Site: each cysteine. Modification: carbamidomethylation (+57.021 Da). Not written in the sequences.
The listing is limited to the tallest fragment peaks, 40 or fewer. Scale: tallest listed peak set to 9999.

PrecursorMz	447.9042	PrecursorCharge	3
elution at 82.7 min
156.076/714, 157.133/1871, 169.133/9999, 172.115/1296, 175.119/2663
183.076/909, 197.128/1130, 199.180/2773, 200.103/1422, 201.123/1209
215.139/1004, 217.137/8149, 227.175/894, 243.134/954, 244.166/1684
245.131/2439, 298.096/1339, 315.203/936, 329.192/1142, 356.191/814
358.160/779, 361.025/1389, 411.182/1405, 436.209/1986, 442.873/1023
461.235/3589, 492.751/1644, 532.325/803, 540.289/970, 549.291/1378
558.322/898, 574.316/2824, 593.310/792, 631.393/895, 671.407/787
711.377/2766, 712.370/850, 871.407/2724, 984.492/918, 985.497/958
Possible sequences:
* LMILCHLGAGEK (99%)
Mods: only the fixed ones
Elemental formula: C58H100N16O16S2
Monoisotopic mass: 1340.6945 Da
Precursor error: -2.7 ppm
Explained intensity: 52%
Cleavages seen: 6 of 11
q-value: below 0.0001
Source protein: Transcriptional regulator, ArsR family (SPOA0427, Q5LKF4)
Residues: 37-48
Protein's organism: Ruegeria pomeroyi
Matched peaks: {"217.137": "a2", "461.235": "y5", "574.316": "y6", "199.180": "internal-IL-28", "711.377": "y7", "871.407": "y8", "245.131": "b2", "436.209": "y8^2", "492.751": "y9^2", "411.182": "internal-LCH", "549.291": "y10^2", "298.096": "internal-CH", "540.289": "y10-18^2", "985.497": "y9+i", "984.492": "y9", "227.175": "internal-IL", "356.191": "y7^2"}

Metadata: Organisms in this study: Alteromonas macleodii and Ruegeria pomeroyi DSS-3. Experimental condition: strain: DSS-3; material: cells; medium: acetate. The proteins had been digested by trypsin. Tandem mass spectra were obtained on Orbitrap Fusion.